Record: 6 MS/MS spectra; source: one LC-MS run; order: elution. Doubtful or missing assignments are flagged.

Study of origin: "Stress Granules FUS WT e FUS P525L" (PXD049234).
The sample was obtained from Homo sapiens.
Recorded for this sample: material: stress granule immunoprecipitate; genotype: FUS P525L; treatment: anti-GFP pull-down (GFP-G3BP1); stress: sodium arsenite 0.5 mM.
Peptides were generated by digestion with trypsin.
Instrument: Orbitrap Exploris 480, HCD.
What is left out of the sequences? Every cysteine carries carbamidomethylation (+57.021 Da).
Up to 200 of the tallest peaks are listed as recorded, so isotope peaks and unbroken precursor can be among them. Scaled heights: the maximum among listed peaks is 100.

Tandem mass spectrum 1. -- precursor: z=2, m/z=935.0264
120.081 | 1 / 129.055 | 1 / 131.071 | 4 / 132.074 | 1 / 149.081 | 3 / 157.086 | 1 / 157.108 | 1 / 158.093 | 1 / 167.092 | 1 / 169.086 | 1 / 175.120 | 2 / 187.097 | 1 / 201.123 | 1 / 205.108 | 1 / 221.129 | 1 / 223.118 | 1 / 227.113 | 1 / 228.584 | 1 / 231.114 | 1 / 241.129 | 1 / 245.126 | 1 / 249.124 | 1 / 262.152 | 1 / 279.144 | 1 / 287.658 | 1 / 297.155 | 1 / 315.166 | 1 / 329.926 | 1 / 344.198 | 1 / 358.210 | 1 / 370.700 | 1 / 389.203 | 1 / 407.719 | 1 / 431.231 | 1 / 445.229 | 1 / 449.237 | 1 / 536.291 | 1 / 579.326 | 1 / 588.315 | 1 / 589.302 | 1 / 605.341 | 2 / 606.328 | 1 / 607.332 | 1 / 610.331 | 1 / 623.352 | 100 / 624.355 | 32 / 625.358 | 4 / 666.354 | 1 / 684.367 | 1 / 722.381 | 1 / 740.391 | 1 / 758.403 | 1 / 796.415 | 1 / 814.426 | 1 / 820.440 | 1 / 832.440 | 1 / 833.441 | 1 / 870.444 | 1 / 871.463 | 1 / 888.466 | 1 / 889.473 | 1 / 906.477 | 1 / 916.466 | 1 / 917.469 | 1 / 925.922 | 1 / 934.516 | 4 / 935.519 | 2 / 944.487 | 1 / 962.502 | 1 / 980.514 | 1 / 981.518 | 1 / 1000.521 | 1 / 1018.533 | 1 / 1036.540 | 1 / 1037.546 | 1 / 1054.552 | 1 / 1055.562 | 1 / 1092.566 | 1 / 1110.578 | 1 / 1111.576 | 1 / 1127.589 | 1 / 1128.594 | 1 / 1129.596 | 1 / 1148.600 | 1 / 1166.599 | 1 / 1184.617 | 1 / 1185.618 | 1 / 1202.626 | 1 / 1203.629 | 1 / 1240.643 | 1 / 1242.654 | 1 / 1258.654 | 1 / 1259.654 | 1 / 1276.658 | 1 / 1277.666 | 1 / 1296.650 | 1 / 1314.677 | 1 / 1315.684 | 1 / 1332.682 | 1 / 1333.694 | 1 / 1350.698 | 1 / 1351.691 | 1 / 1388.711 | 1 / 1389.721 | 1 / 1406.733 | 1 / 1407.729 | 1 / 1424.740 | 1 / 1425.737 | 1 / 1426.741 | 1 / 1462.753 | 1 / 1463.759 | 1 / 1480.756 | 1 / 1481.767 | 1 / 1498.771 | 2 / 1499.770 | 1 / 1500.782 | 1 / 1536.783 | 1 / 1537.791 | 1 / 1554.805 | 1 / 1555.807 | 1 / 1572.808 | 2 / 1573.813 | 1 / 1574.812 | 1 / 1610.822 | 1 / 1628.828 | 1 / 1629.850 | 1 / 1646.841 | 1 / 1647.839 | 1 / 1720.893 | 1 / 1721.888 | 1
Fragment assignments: none made
Peptide call: not identified
Neutral mass: 1868.038 Da

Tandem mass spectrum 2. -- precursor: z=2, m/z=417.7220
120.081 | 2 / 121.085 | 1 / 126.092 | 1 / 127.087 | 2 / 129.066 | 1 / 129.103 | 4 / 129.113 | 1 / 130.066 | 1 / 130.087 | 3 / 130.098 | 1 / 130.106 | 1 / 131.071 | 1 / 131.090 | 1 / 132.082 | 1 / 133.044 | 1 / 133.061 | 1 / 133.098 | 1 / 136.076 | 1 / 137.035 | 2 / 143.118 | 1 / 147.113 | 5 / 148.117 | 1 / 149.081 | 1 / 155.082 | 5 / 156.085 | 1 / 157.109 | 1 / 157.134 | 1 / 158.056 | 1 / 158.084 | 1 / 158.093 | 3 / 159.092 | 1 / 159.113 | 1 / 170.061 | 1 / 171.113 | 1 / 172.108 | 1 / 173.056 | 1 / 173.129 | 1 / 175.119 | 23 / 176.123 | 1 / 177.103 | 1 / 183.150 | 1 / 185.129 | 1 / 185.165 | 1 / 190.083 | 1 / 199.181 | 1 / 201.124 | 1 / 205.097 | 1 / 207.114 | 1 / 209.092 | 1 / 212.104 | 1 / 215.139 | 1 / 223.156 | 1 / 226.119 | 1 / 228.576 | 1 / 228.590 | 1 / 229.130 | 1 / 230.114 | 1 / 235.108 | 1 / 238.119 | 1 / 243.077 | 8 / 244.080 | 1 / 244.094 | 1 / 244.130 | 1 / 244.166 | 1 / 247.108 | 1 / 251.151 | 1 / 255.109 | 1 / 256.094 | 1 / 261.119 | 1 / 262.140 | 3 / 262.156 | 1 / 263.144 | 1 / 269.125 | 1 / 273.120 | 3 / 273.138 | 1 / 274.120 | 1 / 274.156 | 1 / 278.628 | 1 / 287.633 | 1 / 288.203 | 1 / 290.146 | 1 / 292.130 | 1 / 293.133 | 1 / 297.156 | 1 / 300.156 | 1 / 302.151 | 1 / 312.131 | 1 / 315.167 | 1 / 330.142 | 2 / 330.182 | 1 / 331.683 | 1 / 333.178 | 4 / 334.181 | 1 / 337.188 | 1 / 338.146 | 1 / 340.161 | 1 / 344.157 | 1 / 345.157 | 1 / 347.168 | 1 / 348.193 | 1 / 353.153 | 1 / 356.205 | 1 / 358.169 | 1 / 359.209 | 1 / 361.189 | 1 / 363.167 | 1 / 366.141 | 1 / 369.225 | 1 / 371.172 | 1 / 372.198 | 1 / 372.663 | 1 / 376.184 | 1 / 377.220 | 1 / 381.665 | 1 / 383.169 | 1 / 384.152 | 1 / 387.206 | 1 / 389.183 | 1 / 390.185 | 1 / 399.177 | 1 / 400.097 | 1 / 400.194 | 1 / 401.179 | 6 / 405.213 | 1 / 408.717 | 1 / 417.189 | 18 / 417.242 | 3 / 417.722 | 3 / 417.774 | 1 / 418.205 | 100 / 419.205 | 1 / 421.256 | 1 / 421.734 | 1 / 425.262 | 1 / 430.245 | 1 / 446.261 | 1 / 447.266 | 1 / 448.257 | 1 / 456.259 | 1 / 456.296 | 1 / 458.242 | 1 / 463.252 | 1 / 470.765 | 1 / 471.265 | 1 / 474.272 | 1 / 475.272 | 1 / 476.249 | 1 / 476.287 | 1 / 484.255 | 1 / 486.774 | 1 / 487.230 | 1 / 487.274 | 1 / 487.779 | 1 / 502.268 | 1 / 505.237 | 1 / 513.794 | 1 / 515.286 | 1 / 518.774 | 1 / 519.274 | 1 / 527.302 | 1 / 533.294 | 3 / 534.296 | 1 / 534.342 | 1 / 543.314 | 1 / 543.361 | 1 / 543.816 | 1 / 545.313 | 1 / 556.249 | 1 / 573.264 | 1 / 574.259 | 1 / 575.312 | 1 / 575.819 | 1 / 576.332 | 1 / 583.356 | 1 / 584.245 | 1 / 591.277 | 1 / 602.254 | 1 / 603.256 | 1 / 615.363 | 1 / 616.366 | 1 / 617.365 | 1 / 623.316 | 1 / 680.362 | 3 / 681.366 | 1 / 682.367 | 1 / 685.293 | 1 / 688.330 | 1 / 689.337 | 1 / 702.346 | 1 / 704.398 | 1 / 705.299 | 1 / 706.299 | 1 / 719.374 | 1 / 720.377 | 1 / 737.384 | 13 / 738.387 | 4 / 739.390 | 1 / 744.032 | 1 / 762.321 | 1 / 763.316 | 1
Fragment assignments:
120.081	Imm-F
121.085	Imm-F 13C
127.087	a2
129.103	y1-H2O
130.087	y1-NH3
147.113	y1
148.117	y1 13C
155.082	b2
156.085	b2 13C
244.130	y2-H2O
262.140	y2
263.144	y2 13C
274.120	GFS-H2O internal
274.156	a3
292.130	GFS internal
293.133	GFS internal 13C
300.156	IAD internal
302.151	b3
315.167	y3-H2O
330.182	FSI-H2O internal
331.683	y6-H2O++
333.178	y3
334.181	y3 13C
348.193	FSI internal
361.189	a4
371.172	b4-H2O
389.183	b4
390.185	b4 13C
405.213	GFSI internal
408.717	precursor-H2O++
417.722	precursor++
446.261	y4
447.266	y4 13C
474.272	a5
475.272	a5 13C
484.255	b5-H2O
502.268	b5
515.286	y5-H2O
533.294	y5
534.296	y5 13C
680.362	y6
681.366	y6 13C
682.367	y6 13C2
688.330	b7
689.337	b7 13C
719.374	y7-H2O
720.377	y7-H2O 13C
737.384	y7
738.387	y7 13C
739.390	y7 13C2
Peptide call: PGFSIADK (highly likely, 90%)
Precursor mass error: +1.4 ppm; Neutral mass: 833.429 Da

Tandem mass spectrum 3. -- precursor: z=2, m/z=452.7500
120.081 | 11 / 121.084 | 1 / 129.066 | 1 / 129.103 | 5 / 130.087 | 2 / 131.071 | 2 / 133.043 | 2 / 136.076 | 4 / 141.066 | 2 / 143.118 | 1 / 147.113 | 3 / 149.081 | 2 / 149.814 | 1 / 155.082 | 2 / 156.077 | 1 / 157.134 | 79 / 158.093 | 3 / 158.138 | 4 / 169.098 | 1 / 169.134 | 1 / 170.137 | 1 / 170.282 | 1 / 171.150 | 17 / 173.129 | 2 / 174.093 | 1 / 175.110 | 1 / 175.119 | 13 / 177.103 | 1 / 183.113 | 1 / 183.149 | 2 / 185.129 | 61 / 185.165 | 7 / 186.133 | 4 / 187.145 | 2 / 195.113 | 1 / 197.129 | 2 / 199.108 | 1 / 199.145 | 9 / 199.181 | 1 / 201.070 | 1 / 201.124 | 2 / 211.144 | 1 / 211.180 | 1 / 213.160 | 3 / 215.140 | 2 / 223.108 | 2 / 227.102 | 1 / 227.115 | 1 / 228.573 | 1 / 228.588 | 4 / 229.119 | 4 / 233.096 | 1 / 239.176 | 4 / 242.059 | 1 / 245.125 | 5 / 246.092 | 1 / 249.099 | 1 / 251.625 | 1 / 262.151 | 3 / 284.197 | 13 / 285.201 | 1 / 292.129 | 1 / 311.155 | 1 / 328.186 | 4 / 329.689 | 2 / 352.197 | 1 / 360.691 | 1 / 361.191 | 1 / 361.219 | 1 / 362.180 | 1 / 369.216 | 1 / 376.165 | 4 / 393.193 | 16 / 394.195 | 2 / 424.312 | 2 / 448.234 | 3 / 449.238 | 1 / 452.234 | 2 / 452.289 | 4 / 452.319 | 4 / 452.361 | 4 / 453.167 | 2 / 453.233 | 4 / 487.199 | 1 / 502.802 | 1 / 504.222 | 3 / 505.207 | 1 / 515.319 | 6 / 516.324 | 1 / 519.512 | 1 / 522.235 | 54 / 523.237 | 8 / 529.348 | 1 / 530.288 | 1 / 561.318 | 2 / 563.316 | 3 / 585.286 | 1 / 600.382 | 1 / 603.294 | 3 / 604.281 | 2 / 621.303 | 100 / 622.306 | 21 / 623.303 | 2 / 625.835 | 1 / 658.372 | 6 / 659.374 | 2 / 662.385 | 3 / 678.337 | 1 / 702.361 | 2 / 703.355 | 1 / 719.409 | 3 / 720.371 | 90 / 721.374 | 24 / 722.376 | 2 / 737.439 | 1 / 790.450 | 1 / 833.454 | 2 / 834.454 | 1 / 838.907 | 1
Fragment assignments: none made
Peptide call: no peptide assigned
Neutral mass: 903.485 Da

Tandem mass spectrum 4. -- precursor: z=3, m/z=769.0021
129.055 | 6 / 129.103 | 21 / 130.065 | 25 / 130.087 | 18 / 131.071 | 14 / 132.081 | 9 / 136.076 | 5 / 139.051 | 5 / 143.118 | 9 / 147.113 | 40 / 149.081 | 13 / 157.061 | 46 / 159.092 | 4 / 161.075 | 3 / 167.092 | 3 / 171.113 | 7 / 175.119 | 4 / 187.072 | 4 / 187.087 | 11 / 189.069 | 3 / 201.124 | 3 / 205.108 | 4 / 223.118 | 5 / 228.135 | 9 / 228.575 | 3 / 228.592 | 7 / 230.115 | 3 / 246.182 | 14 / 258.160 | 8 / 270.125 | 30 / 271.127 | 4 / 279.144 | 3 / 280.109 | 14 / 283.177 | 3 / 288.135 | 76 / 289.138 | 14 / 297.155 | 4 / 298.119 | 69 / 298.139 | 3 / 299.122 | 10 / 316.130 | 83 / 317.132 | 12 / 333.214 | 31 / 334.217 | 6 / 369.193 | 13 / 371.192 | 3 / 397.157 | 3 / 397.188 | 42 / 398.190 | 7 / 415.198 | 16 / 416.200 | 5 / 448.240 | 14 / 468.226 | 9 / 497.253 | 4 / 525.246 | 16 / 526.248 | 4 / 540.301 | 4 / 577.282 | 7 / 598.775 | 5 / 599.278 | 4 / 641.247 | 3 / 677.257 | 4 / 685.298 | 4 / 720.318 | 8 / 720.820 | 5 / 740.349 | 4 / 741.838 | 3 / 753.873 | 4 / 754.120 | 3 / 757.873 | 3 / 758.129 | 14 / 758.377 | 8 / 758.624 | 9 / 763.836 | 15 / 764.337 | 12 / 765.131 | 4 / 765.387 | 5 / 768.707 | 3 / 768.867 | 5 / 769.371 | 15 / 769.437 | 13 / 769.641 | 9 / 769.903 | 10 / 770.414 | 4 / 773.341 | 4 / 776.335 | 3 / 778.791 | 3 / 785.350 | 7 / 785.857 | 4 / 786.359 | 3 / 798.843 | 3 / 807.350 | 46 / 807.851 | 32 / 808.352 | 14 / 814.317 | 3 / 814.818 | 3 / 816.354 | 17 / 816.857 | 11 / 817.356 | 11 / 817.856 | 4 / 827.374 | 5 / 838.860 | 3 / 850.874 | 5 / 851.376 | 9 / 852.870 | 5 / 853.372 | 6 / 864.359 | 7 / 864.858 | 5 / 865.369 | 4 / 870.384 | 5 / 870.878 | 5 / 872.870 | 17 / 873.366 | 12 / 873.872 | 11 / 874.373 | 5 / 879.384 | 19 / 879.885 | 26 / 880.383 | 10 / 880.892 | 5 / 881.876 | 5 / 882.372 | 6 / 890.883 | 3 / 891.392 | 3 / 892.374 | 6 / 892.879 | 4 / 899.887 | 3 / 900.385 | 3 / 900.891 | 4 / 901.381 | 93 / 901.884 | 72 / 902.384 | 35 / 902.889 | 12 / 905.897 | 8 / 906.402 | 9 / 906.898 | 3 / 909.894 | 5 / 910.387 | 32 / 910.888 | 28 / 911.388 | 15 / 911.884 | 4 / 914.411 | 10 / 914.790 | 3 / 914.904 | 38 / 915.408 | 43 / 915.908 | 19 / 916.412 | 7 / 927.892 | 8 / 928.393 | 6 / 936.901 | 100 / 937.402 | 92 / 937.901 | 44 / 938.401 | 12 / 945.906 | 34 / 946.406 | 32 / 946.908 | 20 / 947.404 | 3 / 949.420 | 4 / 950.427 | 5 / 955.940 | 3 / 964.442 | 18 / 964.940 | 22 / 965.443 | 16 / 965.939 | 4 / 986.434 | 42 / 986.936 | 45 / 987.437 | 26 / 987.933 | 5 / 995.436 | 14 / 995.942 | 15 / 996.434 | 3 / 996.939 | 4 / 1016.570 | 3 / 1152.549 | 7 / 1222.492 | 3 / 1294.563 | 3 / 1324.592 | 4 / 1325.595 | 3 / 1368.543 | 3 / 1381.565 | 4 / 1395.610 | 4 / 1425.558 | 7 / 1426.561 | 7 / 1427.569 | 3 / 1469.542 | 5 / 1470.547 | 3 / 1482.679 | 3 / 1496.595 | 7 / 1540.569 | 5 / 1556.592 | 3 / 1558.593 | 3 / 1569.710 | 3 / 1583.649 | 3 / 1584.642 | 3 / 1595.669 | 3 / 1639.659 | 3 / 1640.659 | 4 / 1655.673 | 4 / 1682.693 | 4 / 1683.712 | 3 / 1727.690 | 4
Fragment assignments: none made
Peptide call: no reliable match
Neutral mass: 2303.984 Da

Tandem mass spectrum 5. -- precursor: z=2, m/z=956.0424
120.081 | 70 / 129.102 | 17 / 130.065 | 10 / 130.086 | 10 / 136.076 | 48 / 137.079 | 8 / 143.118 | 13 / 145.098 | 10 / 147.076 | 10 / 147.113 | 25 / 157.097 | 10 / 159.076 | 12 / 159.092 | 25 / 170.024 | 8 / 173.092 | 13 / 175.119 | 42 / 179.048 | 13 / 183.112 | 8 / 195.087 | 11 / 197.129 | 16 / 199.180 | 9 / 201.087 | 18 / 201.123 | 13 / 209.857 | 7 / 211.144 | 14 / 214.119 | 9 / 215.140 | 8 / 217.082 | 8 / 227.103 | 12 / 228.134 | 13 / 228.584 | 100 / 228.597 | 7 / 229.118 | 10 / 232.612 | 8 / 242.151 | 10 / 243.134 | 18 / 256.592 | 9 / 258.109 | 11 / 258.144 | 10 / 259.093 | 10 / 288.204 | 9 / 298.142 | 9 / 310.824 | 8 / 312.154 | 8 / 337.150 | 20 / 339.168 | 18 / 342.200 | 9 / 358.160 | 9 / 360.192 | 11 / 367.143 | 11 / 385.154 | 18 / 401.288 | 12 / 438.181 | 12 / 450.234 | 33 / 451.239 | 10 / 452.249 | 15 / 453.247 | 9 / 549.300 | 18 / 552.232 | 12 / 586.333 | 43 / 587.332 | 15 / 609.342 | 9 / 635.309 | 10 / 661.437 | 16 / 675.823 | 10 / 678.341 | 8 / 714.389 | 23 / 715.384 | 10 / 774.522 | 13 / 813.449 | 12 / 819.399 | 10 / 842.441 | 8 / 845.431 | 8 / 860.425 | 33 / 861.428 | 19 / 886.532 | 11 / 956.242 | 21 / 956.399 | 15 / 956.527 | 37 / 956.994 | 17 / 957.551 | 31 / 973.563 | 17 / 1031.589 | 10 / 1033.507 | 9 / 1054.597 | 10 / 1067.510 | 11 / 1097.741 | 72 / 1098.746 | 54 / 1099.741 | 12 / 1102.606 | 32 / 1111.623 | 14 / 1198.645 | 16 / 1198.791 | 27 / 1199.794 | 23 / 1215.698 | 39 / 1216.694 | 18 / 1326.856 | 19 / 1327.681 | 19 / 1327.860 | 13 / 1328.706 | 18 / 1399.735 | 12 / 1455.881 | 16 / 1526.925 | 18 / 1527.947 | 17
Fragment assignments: none made
Peptide call: not identified
Neutral mass: 1910.070 Da

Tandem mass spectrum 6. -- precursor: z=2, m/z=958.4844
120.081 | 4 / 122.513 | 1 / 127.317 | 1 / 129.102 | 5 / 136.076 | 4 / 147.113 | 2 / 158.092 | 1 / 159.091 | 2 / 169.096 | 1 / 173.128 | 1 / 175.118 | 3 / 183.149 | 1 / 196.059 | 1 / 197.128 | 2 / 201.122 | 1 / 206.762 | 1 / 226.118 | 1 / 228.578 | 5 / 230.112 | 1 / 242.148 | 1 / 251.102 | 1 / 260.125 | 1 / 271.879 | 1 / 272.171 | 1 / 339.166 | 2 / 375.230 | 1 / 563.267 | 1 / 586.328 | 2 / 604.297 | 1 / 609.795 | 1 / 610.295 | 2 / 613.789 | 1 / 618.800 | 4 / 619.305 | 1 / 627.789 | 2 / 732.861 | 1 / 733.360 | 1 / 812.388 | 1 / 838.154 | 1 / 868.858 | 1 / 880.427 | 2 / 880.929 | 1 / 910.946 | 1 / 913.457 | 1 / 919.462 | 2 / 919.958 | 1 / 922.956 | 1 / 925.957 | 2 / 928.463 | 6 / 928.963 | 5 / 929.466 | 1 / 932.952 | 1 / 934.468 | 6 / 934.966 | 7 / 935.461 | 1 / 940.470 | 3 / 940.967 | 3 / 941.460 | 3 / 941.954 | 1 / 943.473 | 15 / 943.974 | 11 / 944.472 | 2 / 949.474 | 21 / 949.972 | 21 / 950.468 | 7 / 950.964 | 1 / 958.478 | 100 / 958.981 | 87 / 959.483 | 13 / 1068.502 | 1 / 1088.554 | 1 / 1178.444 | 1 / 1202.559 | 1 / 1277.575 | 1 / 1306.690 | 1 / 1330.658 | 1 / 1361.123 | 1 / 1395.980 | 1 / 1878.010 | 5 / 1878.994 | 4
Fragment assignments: none made
Peptide call: not identified
Neutral mass: 1914.954 Da